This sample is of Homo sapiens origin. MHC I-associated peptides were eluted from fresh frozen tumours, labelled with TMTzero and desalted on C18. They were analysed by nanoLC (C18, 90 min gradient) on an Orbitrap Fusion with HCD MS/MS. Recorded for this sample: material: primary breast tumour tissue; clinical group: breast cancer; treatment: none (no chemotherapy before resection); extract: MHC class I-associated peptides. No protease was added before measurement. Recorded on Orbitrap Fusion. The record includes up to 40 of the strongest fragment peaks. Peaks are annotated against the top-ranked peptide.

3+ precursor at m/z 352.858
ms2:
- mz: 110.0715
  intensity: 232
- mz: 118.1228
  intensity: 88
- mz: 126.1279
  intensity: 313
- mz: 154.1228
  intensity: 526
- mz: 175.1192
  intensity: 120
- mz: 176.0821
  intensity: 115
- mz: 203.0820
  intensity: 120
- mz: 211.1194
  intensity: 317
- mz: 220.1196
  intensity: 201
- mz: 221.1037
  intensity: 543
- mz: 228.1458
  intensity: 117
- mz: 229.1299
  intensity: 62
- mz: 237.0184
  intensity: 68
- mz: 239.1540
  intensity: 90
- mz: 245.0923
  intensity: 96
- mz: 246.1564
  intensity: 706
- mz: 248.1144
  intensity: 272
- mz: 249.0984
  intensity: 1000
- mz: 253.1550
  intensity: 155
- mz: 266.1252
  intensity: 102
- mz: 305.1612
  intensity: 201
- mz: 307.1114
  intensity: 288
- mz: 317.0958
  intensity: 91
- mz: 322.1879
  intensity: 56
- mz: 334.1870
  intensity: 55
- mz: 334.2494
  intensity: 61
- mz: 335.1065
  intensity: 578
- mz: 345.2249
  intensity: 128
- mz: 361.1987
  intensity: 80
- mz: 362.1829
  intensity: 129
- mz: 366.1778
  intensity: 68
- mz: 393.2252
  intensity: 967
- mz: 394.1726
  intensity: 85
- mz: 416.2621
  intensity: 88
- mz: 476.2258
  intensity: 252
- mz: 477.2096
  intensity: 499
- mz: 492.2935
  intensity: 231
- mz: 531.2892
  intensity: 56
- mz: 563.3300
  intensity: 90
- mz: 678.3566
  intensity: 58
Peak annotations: 322.1879 (y2 +RF) | 393.2252 (y3 +A) | 492.2935 (y4 +V) | 563.3300 (y5 +A) | 678.3566 (y6 +D) | 266.1252 (b2 +QH) | 305.1612 (y2-NH3) | 248.1144 (b2-H2O) | 249.0984 (b2-NH3) | 361.1987 (b3-H2O) | 362.1829 (b3-NH3) | 476.2258 (b4-H2O) | 477.2096 (b4-NH3) | 228.1458 (AR internal) | 366.1778 (HID internal) | 110.0715 (immonium H)
Rank 1: QHIDAVARF
How sure: almost certain
PTMs: none | Chemical formula: C47H73N15O13 | Calculated monoisotopic mass: 1055.5512 Da | Explained intensity: 47% | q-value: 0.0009